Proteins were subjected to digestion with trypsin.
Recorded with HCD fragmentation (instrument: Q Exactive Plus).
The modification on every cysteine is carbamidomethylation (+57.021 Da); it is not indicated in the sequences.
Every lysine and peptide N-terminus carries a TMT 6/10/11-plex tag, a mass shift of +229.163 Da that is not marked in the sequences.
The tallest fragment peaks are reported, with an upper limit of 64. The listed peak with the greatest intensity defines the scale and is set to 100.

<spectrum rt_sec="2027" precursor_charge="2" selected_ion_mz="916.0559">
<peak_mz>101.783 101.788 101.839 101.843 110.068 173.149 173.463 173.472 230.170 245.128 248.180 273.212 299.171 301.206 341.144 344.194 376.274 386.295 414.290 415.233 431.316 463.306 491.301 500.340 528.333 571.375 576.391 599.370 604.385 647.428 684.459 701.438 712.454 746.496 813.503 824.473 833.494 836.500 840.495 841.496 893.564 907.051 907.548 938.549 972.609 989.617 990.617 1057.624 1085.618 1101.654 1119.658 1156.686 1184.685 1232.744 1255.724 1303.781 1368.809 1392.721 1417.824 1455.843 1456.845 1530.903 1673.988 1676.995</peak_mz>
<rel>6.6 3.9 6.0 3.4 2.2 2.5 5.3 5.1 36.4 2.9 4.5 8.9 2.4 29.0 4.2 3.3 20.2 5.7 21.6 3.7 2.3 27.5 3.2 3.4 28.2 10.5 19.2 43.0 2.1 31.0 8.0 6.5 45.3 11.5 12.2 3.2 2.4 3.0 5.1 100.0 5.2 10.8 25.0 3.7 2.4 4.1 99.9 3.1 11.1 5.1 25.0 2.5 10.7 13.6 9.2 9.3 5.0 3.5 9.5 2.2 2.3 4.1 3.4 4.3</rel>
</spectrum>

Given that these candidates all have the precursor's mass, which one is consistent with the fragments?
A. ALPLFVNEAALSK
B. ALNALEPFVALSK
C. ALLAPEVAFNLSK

B (ALNALEPFVALSK).

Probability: 99%
Identified fragments:
| m/z | ion |
|---|---|
| 841.50 | b_6 |
| 990.62 | y_7 |
| 712.45 | b_5 |
| 599.37 | b_4 |
| 230.17 | tag ion |
| 647.43 | y_4 |
| 301.21 | b_1 |
| 528.33 | b_3 |
| 463.31 | y_2 |
| 1119.66 | y_8 |
| 907.55 | prec-NH3^2+ |
| 414.29 | b_2 |
| 376.27 | y_1 |
| 576.39 | y_3 |
| 1232.74 | y_9 |
| 813.50 | a_6 |
| 746.50 | y_5 |
| 1085.62 | b_8 |
| 907.05 | prec-H2O^2+ |
| 1184.69 | b_9 |
| 571.38 | a_4 |
| 1417.82 | y_11 |
| 1303.78 | y_10 |
| 1255.72 | b_10 |
| 273.21 | a_1 |
| 684.46 | a_5 |
| 386.30 | a_2 |
| 893.56 | y_6 |
| 1101.65 | y_8-H2O |
| 1368.81 | b_11 |
| 1530.90 | y_12 |
| 415.23 | internal-PFVA |
| 938.55 | b_7 |
| 500.34 | a_3 |
| 344.19 | internal-PFV |
| 824.47 | b_6-NH3 |
| 1057.62 | a_8 |
| 245.13 | internal-PF |
| 1156.69 | a_9 |
| 299.17 | internal-LNA |
| 972.61 | y_7-H2O |
| 1456.85 | b_12 iso1 |
| 1455.84 | b_12 |